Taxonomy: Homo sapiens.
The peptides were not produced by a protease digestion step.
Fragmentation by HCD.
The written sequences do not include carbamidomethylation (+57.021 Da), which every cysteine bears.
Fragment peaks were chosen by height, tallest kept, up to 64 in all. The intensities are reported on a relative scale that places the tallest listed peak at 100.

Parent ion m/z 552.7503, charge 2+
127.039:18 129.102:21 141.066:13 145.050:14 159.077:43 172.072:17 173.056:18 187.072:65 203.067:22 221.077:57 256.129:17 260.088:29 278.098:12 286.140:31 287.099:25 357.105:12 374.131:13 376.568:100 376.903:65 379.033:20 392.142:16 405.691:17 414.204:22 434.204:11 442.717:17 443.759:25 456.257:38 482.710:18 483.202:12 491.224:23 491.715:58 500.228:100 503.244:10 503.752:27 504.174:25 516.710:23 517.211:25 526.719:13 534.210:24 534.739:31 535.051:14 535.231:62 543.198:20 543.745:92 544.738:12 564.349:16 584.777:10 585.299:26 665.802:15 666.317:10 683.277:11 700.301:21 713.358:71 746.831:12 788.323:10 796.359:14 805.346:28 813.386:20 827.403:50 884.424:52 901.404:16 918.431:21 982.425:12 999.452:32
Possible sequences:
1. GEIREQNGDS	99%
Mods: none; Calculated mass: 1103.4843 Da; Error: +1.6 ppm; Explained intensity: 56%; Protein match: Cytochrome b-c1 complex subunit 2, mitochondrial (UQCRC2, P22695); Position in protein: 256-265; Taxon: Homo sapiens; Residues the ladder does not order: G1-E2
Fragment matches: {"y2": 221.077, "y3": 278.098, "y4": 392.142, "y7": 805.346, "y8": 918.431, "b2": 187.072, "b4": 456.257, "b5": 585.299, "b6": 713.358, "b7": 827.403, "b7^2+": 414.204, "b8": 884.424, "b8^2+": 442.717, "b9": 999.452, "b9^2+": 500.228, "y2-H2O": 203.067, "y3-H2O": 260.088, "y4-H2O": 374.131, "y7-NH3": 788.323, "y8-NH3": 901.404, "b7-NH3^2+": 405.691, "b8-NH3^2+": 434.204, "b9-NH3": 982.425, "b9-H2O^2+": 491.224, "b9-NH3^2+": 491.715, "a2": 159.077, "prec-H2O^2+": 543.745, "int(NG)": 172.072, "int(GD)": 173.056, "int(NGD)": 287.099}